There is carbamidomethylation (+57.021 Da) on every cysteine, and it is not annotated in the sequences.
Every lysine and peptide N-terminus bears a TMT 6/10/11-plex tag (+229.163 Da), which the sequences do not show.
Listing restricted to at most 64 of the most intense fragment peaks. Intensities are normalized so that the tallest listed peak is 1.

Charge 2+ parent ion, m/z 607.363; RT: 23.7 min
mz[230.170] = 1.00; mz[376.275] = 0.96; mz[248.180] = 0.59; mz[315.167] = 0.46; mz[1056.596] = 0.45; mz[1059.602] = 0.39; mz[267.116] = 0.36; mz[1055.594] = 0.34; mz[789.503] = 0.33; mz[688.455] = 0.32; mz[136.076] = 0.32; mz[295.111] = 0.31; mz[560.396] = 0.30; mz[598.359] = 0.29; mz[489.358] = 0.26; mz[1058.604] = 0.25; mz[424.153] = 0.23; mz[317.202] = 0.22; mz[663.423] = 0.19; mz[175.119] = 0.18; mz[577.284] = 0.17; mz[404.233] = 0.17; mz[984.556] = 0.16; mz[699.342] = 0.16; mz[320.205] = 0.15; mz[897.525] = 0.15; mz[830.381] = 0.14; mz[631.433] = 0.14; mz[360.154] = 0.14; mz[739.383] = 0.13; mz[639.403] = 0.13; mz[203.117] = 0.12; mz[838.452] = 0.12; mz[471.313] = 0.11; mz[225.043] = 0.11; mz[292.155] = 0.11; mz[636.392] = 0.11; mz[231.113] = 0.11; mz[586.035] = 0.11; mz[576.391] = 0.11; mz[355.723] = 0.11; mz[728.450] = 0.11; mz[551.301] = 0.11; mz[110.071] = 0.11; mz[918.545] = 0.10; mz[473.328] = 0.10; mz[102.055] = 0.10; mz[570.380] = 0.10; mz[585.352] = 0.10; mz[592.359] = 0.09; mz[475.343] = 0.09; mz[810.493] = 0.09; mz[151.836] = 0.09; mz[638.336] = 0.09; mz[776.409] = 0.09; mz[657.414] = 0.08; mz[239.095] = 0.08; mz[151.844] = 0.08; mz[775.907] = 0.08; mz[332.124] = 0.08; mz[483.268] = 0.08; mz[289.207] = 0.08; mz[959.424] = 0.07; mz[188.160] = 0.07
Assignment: SSFSTVK
Probability correct: 99%
Competing matches: none
Modifications: only the fixed ones; Share of listed intensity explained: 30%; Cleavages seen: 6 of 6; Neutral mass: 1212.711 Da; Order not shown by the fragments: none
Peak identities: whole tag 230.170; y1 376.275; precursor-H2O++ 598.359; b1 317.202; y4 663.423; b2 404.233; y6 897.525; b5 739.383; b6 838.452; y3 576.391; b3 551.301; y2 475.343; y5 810.493; b4 638.336; a1 289.207

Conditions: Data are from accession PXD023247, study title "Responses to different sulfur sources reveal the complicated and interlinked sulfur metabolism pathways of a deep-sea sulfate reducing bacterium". Source species: Oceanidesulfovibrio marinus. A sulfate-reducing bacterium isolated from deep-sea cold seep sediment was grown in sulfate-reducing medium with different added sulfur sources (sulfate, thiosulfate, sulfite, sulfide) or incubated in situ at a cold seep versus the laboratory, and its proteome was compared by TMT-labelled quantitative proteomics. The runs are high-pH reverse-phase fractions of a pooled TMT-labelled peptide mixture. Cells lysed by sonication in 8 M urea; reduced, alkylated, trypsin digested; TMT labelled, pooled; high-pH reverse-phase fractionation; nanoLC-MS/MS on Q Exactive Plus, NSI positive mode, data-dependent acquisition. Sample details: run type: fraction series; strain: CS1; material: cells. The digest was prepared with trypsin. Mass spectrometer: Q Exactive Plus. Fragmentation method: HCD.